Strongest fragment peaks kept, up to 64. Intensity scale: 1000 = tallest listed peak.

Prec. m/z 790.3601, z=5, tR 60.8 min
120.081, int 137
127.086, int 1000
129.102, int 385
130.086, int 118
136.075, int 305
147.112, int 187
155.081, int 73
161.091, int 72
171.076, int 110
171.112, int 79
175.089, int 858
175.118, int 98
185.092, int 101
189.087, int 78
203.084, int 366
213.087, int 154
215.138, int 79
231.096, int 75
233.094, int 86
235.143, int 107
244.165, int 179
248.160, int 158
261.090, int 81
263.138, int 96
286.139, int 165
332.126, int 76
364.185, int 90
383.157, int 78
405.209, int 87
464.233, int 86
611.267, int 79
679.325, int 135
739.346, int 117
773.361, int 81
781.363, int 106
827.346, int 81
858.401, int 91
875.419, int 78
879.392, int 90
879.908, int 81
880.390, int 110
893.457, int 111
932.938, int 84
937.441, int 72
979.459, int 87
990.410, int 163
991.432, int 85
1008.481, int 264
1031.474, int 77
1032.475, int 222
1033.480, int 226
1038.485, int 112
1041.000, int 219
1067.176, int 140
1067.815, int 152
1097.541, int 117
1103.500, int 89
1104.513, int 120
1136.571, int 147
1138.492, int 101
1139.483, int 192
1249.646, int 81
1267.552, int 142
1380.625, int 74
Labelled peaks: {"147.112": "y1", "248.160": "y2", "464.233": "y4", "679.325": "y6", "893.457": "y8", "1008.481": "y9", "1136.571": "y10", "1249.646": "y11", "1041.000": "y18²⁺", "1097.541": "y19²⁺", "1067.176": "y28³⁺", "203.084": "b2", "332.126": "b3", "129.102": "y1-H2O", "130.086": "y1-NH3", "875.419": "y15-NH3²⁺", "1032.475": "y18-NH3²⁺", "175.089": "a2"}
Peptide call: AMETSTQSSGDHQEQHISVQEMQELKDTLSQSETK
Match confidence: very likely, 90%
Mods: none
Chemical formula: C159H259N47O66S2
Monoisotopic mass: 3946.7797 Da
Precursor error: -3.9 ppm
Share of listed intensity explained: 39%
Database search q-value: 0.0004
Measured neutral mass: 3946.764 Da
Residues the ladder does not order: A1-M2, T4-Q7, S8-H16, S18-E24, T28-L29, S30-Q31, S32-E33

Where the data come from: Origin (species): Mus musculus. Experimental condition: material: male germ cells; fraction: fraction 1. Digestion: trypsin. Instrument used: Q Exactive HF. Fragmentation used: HCD.